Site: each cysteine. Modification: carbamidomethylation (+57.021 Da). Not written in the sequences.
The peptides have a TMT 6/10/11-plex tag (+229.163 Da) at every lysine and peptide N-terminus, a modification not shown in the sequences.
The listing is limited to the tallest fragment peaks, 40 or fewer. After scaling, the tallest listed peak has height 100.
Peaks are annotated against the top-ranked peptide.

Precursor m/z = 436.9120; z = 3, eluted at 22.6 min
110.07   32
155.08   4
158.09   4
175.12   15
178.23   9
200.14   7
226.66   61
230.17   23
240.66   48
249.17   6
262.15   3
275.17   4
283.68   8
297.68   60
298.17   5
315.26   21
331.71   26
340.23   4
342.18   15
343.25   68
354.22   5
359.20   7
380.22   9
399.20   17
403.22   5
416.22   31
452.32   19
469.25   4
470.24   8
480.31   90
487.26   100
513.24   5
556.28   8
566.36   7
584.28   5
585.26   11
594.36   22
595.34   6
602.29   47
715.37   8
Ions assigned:
m/z 175.12: y1
m/z 262.15: y2
m/z 359.20: y3
m/z 416.22: y4
m/z 487.26: y5
m/z 602.29: y6
m/z 715.37: y7
m/z 343.25: b1
m/z 480.31: b2
m/z 240.66: b2 2+
m/z 594.36: b3
m/z 297.68: b3 2+
m/z 354.22: b4 2+
m/z 158.09: y1-NH3
m/z 342.18: y3-NH3
m/z 399.20: y4-NH3
m/z 469.25: y5-H2O
m/z 470.24: y5-NH3
m/z 584.28: y6-H2O
m/z 585.26: y6-NH3
m/z 403.22: b5-NH3 2+
m/z 315.26: a1
m/z 452.32: a2
m/z 566.36: a3
m/z 155.08: GP internal
m/z 110.07: imm H
m/z 230.17: cleaved tag
Best match: LHNLN[Deamidated]AGPSR
Confidence: 99%
Chemical formula: C53[13C]4H94N17[15N]O17
Theoretical neutral mass: 1307.7149 Da
Mass error: -0.5 ppm
Share of listed intensity explained: 81%
Cleavages seen: 9 of 9
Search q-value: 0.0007
Source protein: Glycerol-3-phosphate dehydrogenase, mitochondrial (Gpd2, P35571)
Residues: 454-463
Species: Rattus norvegicus
Measured neutral mass: 1307.714 Da
Order not shown by the fragments: none

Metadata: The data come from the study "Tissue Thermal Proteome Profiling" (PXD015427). Sample source (organism): Rattus norvegicus. The digest was prepared with trypsin. Data were collected with HCD fragmentation on Q Exactive.